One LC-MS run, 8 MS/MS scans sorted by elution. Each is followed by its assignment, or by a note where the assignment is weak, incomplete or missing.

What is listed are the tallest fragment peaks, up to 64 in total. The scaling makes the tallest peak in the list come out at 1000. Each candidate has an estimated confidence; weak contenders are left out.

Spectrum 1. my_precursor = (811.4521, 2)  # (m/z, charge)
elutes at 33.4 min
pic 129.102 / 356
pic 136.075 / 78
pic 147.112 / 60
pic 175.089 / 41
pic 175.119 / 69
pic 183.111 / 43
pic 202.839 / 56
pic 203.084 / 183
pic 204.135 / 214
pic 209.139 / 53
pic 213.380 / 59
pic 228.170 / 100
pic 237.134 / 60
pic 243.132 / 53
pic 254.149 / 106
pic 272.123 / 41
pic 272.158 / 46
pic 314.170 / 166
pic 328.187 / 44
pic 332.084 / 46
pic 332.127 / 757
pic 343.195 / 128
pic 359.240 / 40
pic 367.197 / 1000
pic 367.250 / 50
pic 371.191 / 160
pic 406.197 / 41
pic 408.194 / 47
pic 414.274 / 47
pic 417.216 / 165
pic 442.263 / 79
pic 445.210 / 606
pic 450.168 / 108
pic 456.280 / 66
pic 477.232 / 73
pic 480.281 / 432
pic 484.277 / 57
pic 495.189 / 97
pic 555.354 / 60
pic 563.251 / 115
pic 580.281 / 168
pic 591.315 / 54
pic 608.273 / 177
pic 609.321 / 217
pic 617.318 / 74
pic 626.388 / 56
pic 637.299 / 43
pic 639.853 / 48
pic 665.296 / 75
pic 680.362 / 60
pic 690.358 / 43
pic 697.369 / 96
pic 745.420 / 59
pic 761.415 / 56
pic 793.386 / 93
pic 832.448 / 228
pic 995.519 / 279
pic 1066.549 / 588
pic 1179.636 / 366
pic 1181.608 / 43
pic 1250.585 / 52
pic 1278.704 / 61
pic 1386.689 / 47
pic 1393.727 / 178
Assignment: VKDVIAYSKEEALR at M+1
Match confidence: 99%
Not ruled out: none in contention
Modifications: none | Bonds covered: 11 of 13 | Residues whose order the peaks leave open: A12-L13
Fragment matches: 136.075 -> Y immonium | 175.119 -> y1 | 228.170 -> b2 | 314.170 -> int. EAL | 328.187 -> int. DVI | 343.195 -> b3 | 359.240 -> y3 | 442.263 -> b4 | 456.280 -> int. KDVI | 555.354 -> b5 | 617.318 -> y5 | 626.388 -> b6 | 639.853 -> y11++ | 697.369 -> y12++ | 745.420 -> y6 | 761.415 -> y13++ | 832.448 -> y7 | 995.519 -> y8 | 1066.549 -> y9 | 1179.636 -> y10 | 1278.704 -> y11 | 1393.727 -> y12

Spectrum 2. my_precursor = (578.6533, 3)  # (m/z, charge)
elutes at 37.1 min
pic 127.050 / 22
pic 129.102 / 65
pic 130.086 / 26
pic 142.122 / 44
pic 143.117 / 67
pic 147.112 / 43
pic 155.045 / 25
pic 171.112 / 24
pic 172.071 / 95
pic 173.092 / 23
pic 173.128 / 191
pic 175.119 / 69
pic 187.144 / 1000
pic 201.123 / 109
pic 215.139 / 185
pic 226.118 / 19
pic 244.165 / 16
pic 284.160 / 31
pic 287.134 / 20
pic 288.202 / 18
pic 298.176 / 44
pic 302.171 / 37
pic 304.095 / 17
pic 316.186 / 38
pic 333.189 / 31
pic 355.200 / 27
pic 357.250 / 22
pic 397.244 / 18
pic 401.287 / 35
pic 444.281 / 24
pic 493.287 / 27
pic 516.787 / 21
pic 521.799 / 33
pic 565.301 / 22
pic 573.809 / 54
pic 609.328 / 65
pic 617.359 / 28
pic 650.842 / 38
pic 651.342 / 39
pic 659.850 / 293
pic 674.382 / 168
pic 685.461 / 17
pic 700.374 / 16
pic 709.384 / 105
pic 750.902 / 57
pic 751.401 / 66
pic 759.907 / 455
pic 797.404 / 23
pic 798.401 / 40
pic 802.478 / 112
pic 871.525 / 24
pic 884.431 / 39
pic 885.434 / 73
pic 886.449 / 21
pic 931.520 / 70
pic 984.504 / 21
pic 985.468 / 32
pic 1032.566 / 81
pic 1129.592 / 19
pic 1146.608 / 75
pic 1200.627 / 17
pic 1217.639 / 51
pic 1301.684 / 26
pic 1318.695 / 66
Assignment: TITVTANTEKGSELLR at M+1
Match confidence: 85%
Not ruled out: TITVTANTEKGSEILR at M+1, probability 15%
The sequence fits with Ile and with Leu.
Modifications: none | Bonds covered: 13 of 15 | Residues whose order the peaks leave open: T1-I2, S12-E13
Fragment matches (top candidate): 173.092 -> int. TA | 173.128 -> int. TV-CO | 175.119 -> y1 | 187.144 -> a2 | 201.123 -> int. TV | 215.139 -> b2 | 284.160 -> int. TVT-H2O | 287.134 -> int. TAN | 288.202 -> y2 | 298.176 -> b3-H2O | 302.171 -> int. TVT | 316.186 -> b3 | 397.244 -> b4-H2O | 401.287 -> y3 | 516.787 -> y9++ | 573.809 -> y10++ | 609.328 -> y11++ | 617.359 -> y5 | 650.842 -> y12-H2O++ | 651.342 -> y12-NH3++ | 659.850 -> y12++ | 674.382 -> y6 | 700.374 -> y13-H2O++ | 709.384 -> y13++ | 750.902 -> y14-H2O++ | 751.401 -> y14-NH3++ | 759.907 -> y14++ | 802.478 -> y7 | 931.520 -> y8 | 1032.566 -> y9 | 1129.592 -> y10-NH3 | 1146.608 -> y10 | 1200.627 -> y11-NH3 | 1217.639 -> y11 | 1318.695 -> y12

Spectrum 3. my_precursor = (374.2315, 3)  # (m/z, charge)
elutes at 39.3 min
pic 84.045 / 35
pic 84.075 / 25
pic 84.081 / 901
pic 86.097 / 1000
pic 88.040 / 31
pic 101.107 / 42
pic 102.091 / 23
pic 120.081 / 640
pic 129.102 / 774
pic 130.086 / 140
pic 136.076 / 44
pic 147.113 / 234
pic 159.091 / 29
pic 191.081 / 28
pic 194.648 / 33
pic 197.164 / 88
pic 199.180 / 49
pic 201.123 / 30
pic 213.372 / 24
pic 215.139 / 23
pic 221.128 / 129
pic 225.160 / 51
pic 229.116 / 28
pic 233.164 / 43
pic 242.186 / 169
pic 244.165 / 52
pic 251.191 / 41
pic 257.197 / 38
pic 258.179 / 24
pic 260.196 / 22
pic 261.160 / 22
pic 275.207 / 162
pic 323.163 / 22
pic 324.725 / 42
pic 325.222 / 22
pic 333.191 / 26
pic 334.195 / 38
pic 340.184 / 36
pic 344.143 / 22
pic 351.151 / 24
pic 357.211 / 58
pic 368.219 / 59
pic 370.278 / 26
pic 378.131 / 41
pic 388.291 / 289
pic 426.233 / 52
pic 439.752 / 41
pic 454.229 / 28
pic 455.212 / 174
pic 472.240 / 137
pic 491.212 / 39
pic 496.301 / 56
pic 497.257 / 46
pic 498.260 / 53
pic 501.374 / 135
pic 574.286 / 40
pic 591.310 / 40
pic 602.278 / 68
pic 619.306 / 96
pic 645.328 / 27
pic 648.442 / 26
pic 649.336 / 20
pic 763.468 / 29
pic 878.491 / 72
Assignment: KIDDFLLKK at M+1
Match confidence: 99%
Not ruled out: none in contention
Modifications: none | Bonds covered: 7 of 8 | Residues whose order the peaks leave open: K1-I2
Fragment matches: 84.081 -> K-NH3 immonium | 86.097 -> L/I immonium | 88.040 -> D immonium | 101.107 -> a1 | 120.081 -> F immonium | 129.102 -> y1-H2O | 130.086 -> y1-NH3 | 147.113 -> y1 | 194.648 -> y3++ | 201.123 -> int. ID-CO | 225.160 -> b2-NH3 | 229.116 -> int. ID | 233.164 -> int. FL-CO | 242.186 -> b2 | 251.191 -> y4++ | 257.197 -> y2-H2O | 258.179 -> y2-NH3 | 261.160 -> int. FL | 275.207 -> y2 | 324.725 -> y5++ | 340.184 -> b3-NH3 | 344.143 -> int. IDD | 357.211 -> b3 | 368.219 -> p-NH3+++ | 370.278 -> y3-H2O | 378.131 -> int. DDF | 388.291 -> y3 | 439.752 -> y7++ | 454.229 -> b4-H2O | 455.212 -> b4-NH3 | 472.240 -> b4 | 491.212 -> int. IDDF | 501.374 -> y4 | 591.310 -> a5 | 602.278 -> b5-NH3 | 619.306 -> b5 | 648.442 -> y5 | 763.468 -> y6 | 878.491 -> y7

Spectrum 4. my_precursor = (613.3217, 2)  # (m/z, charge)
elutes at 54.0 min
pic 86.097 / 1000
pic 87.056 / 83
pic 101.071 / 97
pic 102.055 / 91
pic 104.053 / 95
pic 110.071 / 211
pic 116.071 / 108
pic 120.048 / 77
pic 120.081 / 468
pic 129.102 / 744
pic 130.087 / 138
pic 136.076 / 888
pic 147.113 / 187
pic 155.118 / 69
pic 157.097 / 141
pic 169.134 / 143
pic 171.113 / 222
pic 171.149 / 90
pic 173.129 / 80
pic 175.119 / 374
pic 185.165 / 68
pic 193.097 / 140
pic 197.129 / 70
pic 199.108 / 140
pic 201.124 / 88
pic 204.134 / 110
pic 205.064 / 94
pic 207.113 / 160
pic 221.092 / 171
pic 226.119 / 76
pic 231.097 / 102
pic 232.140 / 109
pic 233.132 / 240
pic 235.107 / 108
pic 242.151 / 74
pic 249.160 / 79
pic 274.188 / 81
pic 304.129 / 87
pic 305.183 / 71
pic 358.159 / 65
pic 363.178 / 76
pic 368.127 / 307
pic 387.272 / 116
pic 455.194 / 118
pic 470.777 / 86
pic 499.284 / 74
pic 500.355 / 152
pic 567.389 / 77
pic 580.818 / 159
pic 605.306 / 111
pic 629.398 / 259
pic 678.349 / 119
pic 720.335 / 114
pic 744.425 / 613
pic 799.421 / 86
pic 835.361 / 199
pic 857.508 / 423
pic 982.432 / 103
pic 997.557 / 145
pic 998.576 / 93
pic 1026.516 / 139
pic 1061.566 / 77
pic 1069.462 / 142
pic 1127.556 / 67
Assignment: YGM(ox)IDEILVR at M+1
Match confidence: 99%
Not ruled out: none in contention
Modifications: oxidation on M3 | Bonds covered: 9 of 9 | Residues whose order the peaks leave open: none
Fragment matches: 86.097 -> L/I immonium | 102.055 -> E immonium | 104.053 -> M immonium | 136.076 -> Y immonium | 175.119 -> y1 | 193.097 -> a2 | 205.064 -> int. GM(ox) | 221.092 -> b2 | 274.188 -> y2 | 304.129 -> b3-CH4SO | 358.159 -> int. IDE | 368.127 -> b3 | 387.272 -> y3 | 500.355 -> y4 | 580.818 -> p-CH4SO++ | 629.398 -> y5 | 744.425 -> y6 | 857.508 -> y7 | 1061.566 -> y9

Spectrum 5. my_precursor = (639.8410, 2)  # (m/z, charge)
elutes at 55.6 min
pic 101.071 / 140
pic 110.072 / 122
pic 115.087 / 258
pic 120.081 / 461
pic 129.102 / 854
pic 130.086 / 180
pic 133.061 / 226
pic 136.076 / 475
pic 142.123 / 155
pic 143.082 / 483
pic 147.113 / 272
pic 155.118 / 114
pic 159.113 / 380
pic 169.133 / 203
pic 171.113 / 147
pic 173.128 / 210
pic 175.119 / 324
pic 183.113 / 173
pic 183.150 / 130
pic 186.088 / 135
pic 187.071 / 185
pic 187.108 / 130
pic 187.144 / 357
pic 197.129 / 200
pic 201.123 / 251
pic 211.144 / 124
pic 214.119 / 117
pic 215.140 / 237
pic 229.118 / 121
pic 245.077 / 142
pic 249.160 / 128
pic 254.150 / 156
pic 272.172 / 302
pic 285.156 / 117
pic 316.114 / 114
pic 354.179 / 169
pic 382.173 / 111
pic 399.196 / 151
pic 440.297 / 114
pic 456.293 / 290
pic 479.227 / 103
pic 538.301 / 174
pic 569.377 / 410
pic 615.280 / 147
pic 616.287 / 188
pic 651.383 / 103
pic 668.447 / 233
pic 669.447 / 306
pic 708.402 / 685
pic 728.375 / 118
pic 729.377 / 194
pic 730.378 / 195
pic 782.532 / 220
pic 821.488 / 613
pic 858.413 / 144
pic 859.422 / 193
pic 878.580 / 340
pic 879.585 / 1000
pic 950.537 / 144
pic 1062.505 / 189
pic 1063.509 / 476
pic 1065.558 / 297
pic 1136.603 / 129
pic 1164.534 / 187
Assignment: AAAN(deam)ELGISLYR
Match confidence: 90%
Not ruled out: none in contention
Modifications: deamidation on N4 | Bonds covered: 8 of 11 | Residues whose order the peaks leave open: S9-Y11
Fragment matches: 115.087 -> a2 | 136.076 -> Y immonium | 143.082 -> b2 | 175.119 -> y1 | 214.119 -> b3 | 316.114 -> int. AN(deam)E | 538.301 -> y4 | 651.383 -> y5 | 708.402 -> y6 | 821.488 -> y7 | 950.537 -> y8 | 1065.558 -> y9 | 1136.603 -> y10

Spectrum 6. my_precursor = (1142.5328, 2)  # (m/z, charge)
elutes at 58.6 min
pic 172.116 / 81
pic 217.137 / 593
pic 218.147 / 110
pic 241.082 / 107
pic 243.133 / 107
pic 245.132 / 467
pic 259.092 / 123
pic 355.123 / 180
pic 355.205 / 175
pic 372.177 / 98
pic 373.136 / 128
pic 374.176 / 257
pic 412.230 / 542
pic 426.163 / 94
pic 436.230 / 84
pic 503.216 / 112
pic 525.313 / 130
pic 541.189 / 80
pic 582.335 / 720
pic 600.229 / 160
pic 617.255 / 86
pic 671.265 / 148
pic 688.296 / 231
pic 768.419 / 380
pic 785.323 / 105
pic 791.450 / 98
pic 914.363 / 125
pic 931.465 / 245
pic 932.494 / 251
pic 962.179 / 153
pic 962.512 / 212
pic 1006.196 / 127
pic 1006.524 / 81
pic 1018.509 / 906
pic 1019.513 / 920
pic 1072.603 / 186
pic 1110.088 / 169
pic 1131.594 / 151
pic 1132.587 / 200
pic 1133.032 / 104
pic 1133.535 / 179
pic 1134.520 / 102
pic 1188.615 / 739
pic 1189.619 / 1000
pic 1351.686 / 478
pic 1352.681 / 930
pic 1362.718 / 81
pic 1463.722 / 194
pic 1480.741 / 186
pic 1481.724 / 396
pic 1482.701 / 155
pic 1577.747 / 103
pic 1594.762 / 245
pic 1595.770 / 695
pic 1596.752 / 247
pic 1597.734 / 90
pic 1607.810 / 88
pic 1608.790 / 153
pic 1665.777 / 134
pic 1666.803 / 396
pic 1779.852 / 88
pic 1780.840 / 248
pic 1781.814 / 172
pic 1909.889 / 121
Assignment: MLEENANEYGISYWGLGHAK at M+2
Match confidence: 98%
Not ruled out: none in contention
Modifications: none | Bonds covered: 17 of 19 | Residues whose order the peaks leave open: M1-L2, A19-K20
Fragment matches: 217.137 -> a2 | 218.147 -> y2 | 241.082 -> int. EE-H2O | 243.133 -> int. LE | 245.132 -> b2 | 259.092 -> int. EE | 355.123 -> int. EEN-H2O | 355.205 -> y3 | 372.177 -> int. LEE | 373.136 -> int. EEN | 374.176 -> b3 | 412.230 -> y4 | 503.216 -> b4 | 525.313 -> y5 | 582.335 -> y6 | 600.229 -> b5-NH3 | 617.255 -> b5 | 671.265 -> b6-NH3 | 688.296 -> b6 | 768.419 -> y7 | 785.323 -> b7-NH3 | 914.363 -> b8-NH3 | 931.465 -> y8 | 1018.509 -> y9 | 1019.513 -> y9 M+1 | 1131.594 -> y10 | 1132.587 -> y10 M+1 | 1133.032 -> p-NH3++ | 1133.535 -> p-NH3++ M+1 | 1188.615 -> y11 | 1189.619 -> y11 M+1 | 1351.686 -> y12 | 1352.681 -> y12 M+1 | 1463.722 -> y13-NH3 | 1480.741 -> y13 | 1577.747 -> y14-NH3 | 1594.762 -> y14 | 1595.770 -> y14 M+1 | 1665.777 -> y15 | 1779.852 -> y16

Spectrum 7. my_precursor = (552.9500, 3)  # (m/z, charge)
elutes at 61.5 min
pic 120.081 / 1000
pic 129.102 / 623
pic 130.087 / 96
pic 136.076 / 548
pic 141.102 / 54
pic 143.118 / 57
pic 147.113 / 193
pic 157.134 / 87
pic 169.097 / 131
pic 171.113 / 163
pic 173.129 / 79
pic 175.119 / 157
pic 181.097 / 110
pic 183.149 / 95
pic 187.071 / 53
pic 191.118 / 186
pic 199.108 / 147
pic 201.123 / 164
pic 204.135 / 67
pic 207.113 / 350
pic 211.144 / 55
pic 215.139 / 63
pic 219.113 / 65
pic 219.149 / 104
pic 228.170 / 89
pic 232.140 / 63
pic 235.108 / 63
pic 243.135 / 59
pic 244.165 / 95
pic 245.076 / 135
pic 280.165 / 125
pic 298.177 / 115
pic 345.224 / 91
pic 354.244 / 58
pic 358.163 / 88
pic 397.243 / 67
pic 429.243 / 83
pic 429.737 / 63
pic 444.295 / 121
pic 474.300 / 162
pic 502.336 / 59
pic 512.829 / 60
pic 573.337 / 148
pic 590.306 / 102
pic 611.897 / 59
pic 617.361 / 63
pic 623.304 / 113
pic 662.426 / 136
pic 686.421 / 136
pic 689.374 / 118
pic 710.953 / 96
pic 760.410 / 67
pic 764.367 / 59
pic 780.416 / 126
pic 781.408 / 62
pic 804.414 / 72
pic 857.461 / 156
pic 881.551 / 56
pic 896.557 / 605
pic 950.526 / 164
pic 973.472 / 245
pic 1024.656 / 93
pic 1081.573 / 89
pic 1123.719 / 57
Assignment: FAN(deam)ELMGLYDNKLK
Match confidence: 75%
Not ruled out: FANELMGLYDNKLK at M+1, probability 15%
Either deamidation, or the instrument picked a heavier isotope.
Fragment matches (top candidate): 120.081 -> F immonium | 129.102 -> y1-H2O | 130.087 -> y1-NH3 | 136.076 -> Y immonium | 147.113 -> y1 | 191.118 -> a2 | 219.113 -> b2 | 358.163 -> int. N(deam)EL | 502.336 -> y4 | 617.361 -> y5 | 780.416 -> y6 | 950.526 -> y8 | 1081.573 -> y9

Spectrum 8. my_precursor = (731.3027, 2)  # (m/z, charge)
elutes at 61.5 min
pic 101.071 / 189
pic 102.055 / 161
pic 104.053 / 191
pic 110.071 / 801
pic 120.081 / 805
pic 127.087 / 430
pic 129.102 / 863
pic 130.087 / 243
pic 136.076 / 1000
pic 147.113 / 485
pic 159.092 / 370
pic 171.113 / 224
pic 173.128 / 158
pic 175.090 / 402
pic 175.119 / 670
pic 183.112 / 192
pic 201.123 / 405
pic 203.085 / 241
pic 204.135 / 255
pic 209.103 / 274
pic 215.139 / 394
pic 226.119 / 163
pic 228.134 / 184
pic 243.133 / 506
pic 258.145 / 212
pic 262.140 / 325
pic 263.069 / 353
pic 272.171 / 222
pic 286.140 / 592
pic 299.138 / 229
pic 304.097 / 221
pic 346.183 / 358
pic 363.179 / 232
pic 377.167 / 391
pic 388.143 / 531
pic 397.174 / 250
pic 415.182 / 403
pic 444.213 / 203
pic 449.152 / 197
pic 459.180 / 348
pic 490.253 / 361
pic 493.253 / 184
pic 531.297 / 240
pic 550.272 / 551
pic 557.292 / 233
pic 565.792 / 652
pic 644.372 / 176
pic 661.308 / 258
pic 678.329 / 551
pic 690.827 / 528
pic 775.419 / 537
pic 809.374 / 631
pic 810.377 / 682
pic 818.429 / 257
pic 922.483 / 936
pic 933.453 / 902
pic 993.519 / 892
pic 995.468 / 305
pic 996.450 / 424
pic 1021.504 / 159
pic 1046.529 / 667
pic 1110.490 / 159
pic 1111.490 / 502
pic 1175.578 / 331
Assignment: AMM(ox)DWMQGFGNR at M+2
Match confidence: 98%
Not ruled out: none in contention
Modifications: oxidation on M3 | Bonds covered: 8 of 11 | Residues whose order the peaks leave open: A1-M2, D4-W5, G10-N11
Fragment matches: 101.071 -> Q immonium | 104.053 -> M immonium | 120.081 -> F immonium | 159.092 -> W immonium | 175.090 -> a2 | 175.119 -> y1 | 203.085 -> b2 | 346.183 -> y3 | 449.152 -> int. M(ox)DW | 493.253 -> y4 | 550.272 -> y5 | 661.308 -> y6-NH3 | 678.329 -> y6 | 809.374 -> y7 | 810.377 -> y7 M+1 | 1110.490 -> y9 | 1111.490 -> y9 M+1

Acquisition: The sample material stems from Maribacter sp. MAR_2009_72. Sample details: strain: MAR_2009_72 (DSM 29384); material: cells; medium: HaHa_100V with 0.3 g/L casamino acids; treatment: galactose; dose: 2 g/L; time: harvest at OD600 0.25. Protease for the digest: trypsin. Peptides were fragmented with HCD and the spectra were recorded on Q Exactive HF.